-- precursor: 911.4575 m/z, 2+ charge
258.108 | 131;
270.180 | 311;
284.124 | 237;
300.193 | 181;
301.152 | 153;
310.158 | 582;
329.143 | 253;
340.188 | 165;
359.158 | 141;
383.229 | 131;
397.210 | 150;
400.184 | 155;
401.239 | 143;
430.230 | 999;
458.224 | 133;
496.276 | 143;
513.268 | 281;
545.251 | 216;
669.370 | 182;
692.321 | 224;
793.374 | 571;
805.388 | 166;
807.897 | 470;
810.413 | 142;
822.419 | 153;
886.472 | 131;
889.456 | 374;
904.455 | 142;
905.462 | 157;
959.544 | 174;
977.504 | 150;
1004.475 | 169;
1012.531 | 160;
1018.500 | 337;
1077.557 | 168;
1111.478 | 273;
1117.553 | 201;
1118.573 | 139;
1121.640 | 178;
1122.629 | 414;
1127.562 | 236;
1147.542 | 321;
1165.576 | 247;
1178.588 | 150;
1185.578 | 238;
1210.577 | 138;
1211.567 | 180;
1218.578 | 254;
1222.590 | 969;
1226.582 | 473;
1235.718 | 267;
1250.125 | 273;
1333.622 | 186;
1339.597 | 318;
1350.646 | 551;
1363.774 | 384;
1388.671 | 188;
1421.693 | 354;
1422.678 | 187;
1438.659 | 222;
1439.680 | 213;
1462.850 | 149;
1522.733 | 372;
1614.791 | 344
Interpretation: SVITAQGFEGYFFSIR
Confidence: 99%
Alternative assignments: none close
Theoretical neutral mass: 1820.9097 Da | Explained intensity: 27% | Backbone bonds with an ion: 8 of 15 | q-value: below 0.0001 | Protein match: HesB/YadR/YfhF family protein (MXAN_2589, Q1D965) | Protein positions: 15-30 | Observed mass: 1820.900 Da | Order not shown by the fragments: S1-I3, G10-Y11, F12-R16
Assigned peaks:
300.193 b3
301.152 int. TAQ
383.229 b4-H2O
401.239 b4
669.370 y5
889.456 y7
1018.500 y8
1147.542 y9-H2O
1165.576 y9
1222.590 y10
1333.622 y11-NH3
1350.646 y11
1421.693 y12
1522.733 y13
Apparently also in the isolation window: IGVIVEVNC[+57.0215]ETDFVAR, charge 2, m/z 910.97; its peaks: b3 270.180, y9 1111.478, y11 1339.597, y12 1438.659

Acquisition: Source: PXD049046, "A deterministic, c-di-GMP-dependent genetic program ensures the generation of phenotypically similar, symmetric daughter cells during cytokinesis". Origin (species): Myxococcus xanthus. The study asks how the diguanylate cyclase DmxA is recruited to the cell division site in Myxococcus xanthus and how its cytokinesis-timed c-di-GMP burst yields phenotypically similar daughter cells. Proximity labelling with miniTurbo-tagged baits (DmxA, FtsK) versus an sfGFP-miniTurbo control was used in cephalexin-treated cells to find divisome partners. Sample conditions: material: cells; treatment: biotin 100 µM and cephalexin 35 µg/ml; time: 4 h; medium: 1% CTT liquid medium; extract: streptavidin enrichment of biotinylated proteins, on-bead tryptic digest. The digest was prepared with trypsin. Mass spectrometer Orbitrap Exploris 480, fragmentation HCD.